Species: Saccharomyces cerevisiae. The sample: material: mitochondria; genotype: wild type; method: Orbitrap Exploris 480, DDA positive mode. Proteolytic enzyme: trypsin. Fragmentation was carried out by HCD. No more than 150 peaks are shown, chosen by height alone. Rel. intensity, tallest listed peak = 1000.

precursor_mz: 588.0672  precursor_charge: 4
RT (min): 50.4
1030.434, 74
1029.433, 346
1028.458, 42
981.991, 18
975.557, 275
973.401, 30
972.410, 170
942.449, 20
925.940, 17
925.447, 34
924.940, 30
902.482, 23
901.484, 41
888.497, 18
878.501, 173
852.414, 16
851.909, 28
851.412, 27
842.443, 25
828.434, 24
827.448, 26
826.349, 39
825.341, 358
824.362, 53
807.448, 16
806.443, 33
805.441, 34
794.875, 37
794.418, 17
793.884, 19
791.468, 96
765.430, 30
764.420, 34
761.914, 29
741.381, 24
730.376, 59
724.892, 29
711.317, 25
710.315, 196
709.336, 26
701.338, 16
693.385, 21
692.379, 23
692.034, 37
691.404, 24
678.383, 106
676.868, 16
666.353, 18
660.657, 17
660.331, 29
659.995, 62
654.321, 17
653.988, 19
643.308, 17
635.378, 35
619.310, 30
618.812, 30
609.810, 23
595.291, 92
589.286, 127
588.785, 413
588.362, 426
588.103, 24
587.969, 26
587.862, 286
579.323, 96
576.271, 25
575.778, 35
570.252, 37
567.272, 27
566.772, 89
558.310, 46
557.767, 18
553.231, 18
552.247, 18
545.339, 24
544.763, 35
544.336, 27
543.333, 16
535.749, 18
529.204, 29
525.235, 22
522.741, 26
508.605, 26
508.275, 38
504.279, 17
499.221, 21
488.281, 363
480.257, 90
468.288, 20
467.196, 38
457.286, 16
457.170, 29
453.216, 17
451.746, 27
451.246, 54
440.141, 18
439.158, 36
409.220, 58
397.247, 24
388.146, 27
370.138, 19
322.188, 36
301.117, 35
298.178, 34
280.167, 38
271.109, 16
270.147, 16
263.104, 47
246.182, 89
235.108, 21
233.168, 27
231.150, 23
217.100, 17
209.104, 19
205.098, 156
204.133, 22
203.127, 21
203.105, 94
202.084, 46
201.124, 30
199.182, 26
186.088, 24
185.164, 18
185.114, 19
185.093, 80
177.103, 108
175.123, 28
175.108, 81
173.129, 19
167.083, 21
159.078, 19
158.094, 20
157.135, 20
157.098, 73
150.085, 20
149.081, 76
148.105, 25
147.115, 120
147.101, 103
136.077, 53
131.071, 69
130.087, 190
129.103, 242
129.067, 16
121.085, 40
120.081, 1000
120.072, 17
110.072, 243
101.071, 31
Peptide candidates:
  KFLDSVHHAGGSIVHEFDIIK (0.90)
Modifications: none; Elemental formula: C108H165N29O30; Theoretical neutral mass: 2348.2277 Da; Mass error: +5.1 ppm; Bonds covered: 7 of 20; Organism: Saccharomyces cerevisiae; Measured neutral mass: 2348.240 Da; Residues the ladder does not order: K1-F2, L3-H7, H8-S12, I13-V14, F17-I20
Labelled peaks: 110.072 immonium H; 120.081 immonium F; 121.085 immonium F iso1; 129.103 y1-H2O+; 130.087 y1-NH3+; 147.115 y1+; 186.088 AGG internal; 202.084 GGS internal; 451.246 y7++; 451.746 y7++ iso1; 508.275 y14+++; 609.810 b12-H2O++; 618.812 b12++; 619.310 b12++ iso1; 635.378 y5+; 666.353 b13-H2O++; 692.034 y19+++; 724.892 b14++; 761.914 y14++; 764.420 y6+; 765.430 y6+ iso1; 827.448 b7+; 901.484 y7+; 902.482 y7+ iso1